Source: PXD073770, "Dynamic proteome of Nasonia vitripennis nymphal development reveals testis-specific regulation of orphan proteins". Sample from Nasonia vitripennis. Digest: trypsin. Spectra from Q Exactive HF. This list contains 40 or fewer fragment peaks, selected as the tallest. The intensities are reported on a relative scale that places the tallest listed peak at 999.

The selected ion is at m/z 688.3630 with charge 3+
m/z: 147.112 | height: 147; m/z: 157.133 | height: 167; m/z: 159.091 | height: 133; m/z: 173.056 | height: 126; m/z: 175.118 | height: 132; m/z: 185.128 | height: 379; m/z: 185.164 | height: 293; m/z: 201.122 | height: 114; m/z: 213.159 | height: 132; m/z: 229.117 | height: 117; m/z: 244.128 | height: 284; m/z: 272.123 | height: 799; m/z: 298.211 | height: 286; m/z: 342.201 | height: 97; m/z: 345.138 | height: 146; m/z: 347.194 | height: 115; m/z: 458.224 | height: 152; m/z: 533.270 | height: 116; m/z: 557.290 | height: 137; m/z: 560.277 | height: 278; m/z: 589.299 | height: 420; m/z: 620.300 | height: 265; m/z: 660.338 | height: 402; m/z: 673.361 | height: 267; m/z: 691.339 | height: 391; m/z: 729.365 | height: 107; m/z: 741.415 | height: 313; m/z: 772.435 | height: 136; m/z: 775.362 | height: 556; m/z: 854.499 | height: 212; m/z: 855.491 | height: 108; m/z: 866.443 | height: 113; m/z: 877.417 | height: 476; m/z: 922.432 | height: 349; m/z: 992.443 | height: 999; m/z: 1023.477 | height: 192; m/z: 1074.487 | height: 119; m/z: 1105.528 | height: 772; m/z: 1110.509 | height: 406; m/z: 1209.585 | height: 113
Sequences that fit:
#1 LALVTGGEIVSTFDAPDMVK | near certain, 99%
Calculated mass: 2062.0656 Da
Precursor error: +0.7 ppm
Share of listed intensity explained: 39%
Backbone bonds with an ion: 11 of 19
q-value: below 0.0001
Protein match: T-complex protein 1 subunit beta (A0A7M7LNN9)
Residues: 322-341
Protein's organism: Nasonia vitripennis
Measured neutral mass: 2062.067 Da
Residues whose order the peaks leave open: L1-A2, V4-E8, P16-V19
Peak annotations:
147.112 → y(1)
157.133 → a(2)
185.128 → b(2)
298.211 → b(3)
342.201 → int(EIV)
345.138 → int(TGGE)
589.299 → y(5)
660.338 → y(6)
741.415 → b(8)
775.362 → y(7)
854.499 → b(9)
922.432 → y(8)
1023.477 → y(9)
1110.509 → y(10)
1209.585 → y(11)
Likely co-fragmented peptide: DGVIDWASWAEK (2+), giving b(2) 173.056, b(3) 272.123, y(3) 347.194, y(4) 533.270, y(5) 620.300, y(6) 691.339, y(7) 877.417, y(8) 992.443, y(9) 1105.528